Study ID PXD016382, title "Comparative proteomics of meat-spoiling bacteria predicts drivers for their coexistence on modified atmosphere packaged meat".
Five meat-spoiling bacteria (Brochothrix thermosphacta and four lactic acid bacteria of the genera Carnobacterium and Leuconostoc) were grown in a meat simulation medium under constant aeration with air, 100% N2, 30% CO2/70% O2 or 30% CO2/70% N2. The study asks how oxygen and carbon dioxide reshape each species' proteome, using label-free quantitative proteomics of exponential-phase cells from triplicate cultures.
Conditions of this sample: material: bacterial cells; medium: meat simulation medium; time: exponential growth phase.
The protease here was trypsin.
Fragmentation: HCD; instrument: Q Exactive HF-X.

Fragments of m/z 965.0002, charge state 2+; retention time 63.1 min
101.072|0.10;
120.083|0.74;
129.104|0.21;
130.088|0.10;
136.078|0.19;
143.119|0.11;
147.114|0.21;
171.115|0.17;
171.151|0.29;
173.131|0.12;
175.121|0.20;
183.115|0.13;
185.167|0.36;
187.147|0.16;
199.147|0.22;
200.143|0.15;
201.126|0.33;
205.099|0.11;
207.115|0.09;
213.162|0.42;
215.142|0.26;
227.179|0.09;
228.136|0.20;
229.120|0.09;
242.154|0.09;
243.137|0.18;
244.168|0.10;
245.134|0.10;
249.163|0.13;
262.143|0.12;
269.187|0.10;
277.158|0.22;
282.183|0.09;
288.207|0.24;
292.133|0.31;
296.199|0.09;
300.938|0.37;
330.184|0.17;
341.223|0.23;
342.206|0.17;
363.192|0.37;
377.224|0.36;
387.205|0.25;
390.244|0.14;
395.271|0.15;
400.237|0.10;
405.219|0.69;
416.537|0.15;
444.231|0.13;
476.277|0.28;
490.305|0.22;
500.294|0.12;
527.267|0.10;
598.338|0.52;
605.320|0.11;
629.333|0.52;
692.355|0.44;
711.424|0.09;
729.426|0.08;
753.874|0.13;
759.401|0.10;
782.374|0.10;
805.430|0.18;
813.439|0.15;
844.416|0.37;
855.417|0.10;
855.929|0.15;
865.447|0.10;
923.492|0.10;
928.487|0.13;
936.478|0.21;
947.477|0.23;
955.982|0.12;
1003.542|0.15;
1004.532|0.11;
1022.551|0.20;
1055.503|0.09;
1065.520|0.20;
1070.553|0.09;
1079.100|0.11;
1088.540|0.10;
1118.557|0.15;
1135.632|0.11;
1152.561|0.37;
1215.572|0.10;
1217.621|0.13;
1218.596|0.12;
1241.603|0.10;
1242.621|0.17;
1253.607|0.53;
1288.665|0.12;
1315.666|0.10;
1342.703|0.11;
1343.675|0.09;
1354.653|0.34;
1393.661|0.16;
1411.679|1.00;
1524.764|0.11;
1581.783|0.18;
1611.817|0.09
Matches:
1) ISFGLGTTSEMLSELTDK - 90%
Elemental formula: C83H137N19O31S | Calculated monoisotopic mass: 1927.9449 Da | Error: +21.2 ppm | Explained intensity: 51% | Backbone bonds with an ion: 16 of 17 | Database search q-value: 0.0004 | Protein: cysteine desulfurase (RAK27_16445, A0AAW9K7R8) | Location: 353-370 | Measured neutral mass: 1927.986 Da
Fragment matches: 1411.68: y13; 120.08: immonium F; 405.22: b4; 1253.61: y11; 692.36: y6; 1152.56: y10; 363.19: y3; 377.22: a4; 1354.65: y12; 201.13: b2; 292.13: int SFG; 476.28: y4; 215.14: int LT; 387.21: b4-H2O; 936.48: y8; 147.11: y1; 129.10: y1-H2O; 228.14: int GLG; 1065.52: y9; 805.43: y7; 243.14: int EL; 1581.78: y15; 171.12: int GL; 330.18: b3-H2O; 187.15: int LT-CO; 1393.66: y13-H2O; 855.93: y16-H2O++; 183.12: b2-H2O; 753.87: y14-H2O++; 955.98: parent-H2O++; 173.13: a2; 262.14: y2; 500.29: b5-H2O; 143.12: int GL-CO; 605.32: y5; 205.10: int FG; 1524.76: y14; 130.09: y1-NH3; 245.13: int ML